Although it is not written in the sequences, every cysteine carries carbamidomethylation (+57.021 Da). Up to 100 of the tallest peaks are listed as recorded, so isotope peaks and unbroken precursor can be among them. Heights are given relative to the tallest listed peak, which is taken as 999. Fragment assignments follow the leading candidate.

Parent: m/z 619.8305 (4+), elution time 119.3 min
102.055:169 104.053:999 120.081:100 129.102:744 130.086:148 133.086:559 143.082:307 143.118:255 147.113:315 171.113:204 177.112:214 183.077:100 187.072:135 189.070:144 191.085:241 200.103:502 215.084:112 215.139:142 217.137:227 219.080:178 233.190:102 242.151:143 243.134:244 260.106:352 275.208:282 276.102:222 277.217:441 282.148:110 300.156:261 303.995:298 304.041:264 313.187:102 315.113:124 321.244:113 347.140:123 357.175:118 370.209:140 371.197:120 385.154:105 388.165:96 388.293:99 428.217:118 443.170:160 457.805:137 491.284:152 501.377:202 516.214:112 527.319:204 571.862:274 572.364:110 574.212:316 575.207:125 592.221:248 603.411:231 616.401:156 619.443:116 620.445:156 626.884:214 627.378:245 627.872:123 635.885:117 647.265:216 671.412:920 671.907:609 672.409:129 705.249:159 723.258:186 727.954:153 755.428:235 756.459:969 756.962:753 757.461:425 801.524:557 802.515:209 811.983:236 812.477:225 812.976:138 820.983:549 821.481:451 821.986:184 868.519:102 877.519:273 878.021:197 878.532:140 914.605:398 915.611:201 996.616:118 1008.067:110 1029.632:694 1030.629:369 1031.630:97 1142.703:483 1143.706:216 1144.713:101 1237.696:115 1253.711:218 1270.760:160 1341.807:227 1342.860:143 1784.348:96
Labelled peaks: 147.113 y1 +K | 275.208 y2 +K | 388.293 y3 +L | 501.377 y4 +L | 616.401 y5 +D | 801.524 y7 +GK | 914.605 y8 +I | 457.805 y8^2 | 1029.632 y9 +D | 1142.703 y10 +I | 571.862 y10^2 | 1270.760 y11 +Q | 635.885 y11^2 | 1341.807 y12 +A | 671.412 y12^2 | 727.954 y13^2 +L | 756.459 y14^2 +G | 820.983 y15^2 +E | 877.519 y16^2 +L | 592.221 b7 | 723.258 b8 +M | 129.102 y1-H2O | 130.086 y1-NH3 | 626.884 y11-H2O^2 | 627.378 y11-NH3^2 | 811.983 y15-H2O^2 | 868.519 y16-H2O^2 | 315.113 b4-H2O | 574.212 b7-H2O | 705.249 b8-H2O | 143.118 int GL-CO | 171.113 int GL | 187.072 int EG | 189.070 int GM | 191.085 int MS-CO | 200.103 int AQ | 215.139 int LE-CO | 219.080 int MS | 242.151 int QI | 243.134 int LE | 260.106 int MGA | 276.102 int GMS | 300.156 int LEG | 313.187 int LAQ | 347.140 int SMGA | 357.175 int QID | 370.209 int GLAQ | 428.217 int AQID | 102.055 imm. E | 104.053 imm. M | 572.364 y10^2 isotope | 756.962 y14^2 isotope | 757.461 y14^2 2nd isotope | 821.481 y15^2 isotope | 821.986 y15^2 2nd isotope | 878.021 y16^2 isotope | 915.611 y8 isotope | 1030.629 y9 isotope | 1031.630 y9 2nd isotope | 1143.706 y10 isotope | 1144.713 y10 2nd isotope
Hits:
* GGMSMGAMLEGLAQIDIGKDLLKK (99%)
Modifications: none
Calculated mass: 2475.2899 Da
Backbone bonds with an ion: 16 of 23
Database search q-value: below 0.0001
Measured neutral mass: 2475.293 Da
Order taken from the database: G1-A7, G18-K19

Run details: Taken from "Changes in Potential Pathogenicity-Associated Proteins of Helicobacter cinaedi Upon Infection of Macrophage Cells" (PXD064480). The analysed material came from Helicobacter cinaedi CCUG 18818 = ATCC BAA-847. Sample conditions: strain: ATCC BAA-847. Proteolysis was carried out with trypsin. Measurements were performed with Q Exactive HF as the instrument.